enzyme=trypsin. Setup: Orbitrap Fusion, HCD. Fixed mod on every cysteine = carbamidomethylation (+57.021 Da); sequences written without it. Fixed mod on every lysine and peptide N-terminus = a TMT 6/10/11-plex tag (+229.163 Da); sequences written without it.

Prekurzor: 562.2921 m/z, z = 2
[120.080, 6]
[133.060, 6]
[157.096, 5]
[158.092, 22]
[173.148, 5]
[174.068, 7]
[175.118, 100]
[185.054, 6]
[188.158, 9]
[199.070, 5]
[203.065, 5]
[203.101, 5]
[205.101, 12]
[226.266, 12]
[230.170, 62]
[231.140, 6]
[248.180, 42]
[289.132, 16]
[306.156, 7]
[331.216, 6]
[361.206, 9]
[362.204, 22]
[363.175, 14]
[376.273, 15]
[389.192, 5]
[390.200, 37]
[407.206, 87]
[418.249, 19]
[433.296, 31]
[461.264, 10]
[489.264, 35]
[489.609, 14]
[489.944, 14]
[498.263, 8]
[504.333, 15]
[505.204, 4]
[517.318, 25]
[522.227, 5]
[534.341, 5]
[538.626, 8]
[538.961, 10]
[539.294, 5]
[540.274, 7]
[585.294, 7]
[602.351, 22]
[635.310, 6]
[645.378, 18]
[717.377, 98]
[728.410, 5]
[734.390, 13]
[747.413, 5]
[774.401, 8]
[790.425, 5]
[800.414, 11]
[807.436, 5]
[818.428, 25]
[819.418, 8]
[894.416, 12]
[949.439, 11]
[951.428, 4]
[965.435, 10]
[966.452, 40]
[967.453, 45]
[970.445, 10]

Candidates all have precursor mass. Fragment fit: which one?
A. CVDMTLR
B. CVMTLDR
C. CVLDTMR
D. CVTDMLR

Selected: C, CVLDTMR. Matches (b and y ions) = 5 for A, 5 for B, 11 for C and 5 for D.

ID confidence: high
Explained peaks: 175.118 -> y1, 306.156 -> y2, 407.206 -> y3, 522.227 -> y4, 635.310 -> y5, 734.390 -> y6, 390.200 -> b1, 489.264 -> b2, 602.351 -> b3, 717.377 -> b4, 818.428 -> b5, 158.092 -> y1-NH3, 289.132 -> y2-NH3, 389.192 -> y3-H2O, 505.204 -> y4-NH3, 800.414 -> b5-H2O, 362.204 -> a1, 790.425 -> a5, 230.170 -> tag ion